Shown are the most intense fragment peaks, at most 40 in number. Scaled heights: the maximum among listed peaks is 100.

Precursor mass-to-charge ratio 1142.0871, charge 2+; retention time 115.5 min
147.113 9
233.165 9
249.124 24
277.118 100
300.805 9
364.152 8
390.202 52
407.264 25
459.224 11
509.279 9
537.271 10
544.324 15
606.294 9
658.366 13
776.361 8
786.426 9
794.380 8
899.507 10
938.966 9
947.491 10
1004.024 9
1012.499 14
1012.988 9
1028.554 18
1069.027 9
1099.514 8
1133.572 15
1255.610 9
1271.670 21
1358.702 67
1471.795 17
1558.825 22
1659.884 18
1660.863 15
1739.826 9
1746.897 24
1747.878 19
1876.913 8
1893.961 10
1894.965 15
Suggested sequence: FEIFSTSISKDELQNHFIK (prob. 99%)
PTMs: none; Formula: C105H159N25O32; Calculated mass: 2282.1583 Da; Precursor error: +0.6 ppm; Precursor neutral mass: 2282.160 Da; Stretches of unproven order: F1-E2, K10-D11, F17-I18
Ions assigned: b2+ at 277.118, y11+ at 1358.702, b3+ at 390.202, y3+ at 407.264, a2+ at 249.124, y15+ at 1746.897, y13+ at 1558.825, y10+ at 1271.670, y14+ at 1659.884, y8+ at 1028.554, y12+ at 1471.795, precursor-NH3++ at 1133.572, y16+ 13C at 1894.965, y4+ at 544.324, b9+ at 1012.499, y5+ at 658.366, y16+ at 1893.961, y7+ at 899.507, b4+ at 537.271, y16++ at 947.491, y1+ at 147.113, b16++ at 938.966, y17++ at 1004.024, b15+ at 1739.826, b11+ at 1255.610, b18++ at 1069.027, y6+ at 786.426, a4+ at 509.279, b5-H2O+ at 606.294, b7-H2O+ at 794.380, b16+ at 1876.913

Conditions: Biological source: Rattus norvegicus. Sample conditions: strain: Sprague-Dawley; material: liver; treatment: disulfiram; dose: 100 mg/kg body weight; medium: standard diet; time: 12 weeks. Digestion was done with trypsin. Acquired on Q Exactive with HCD.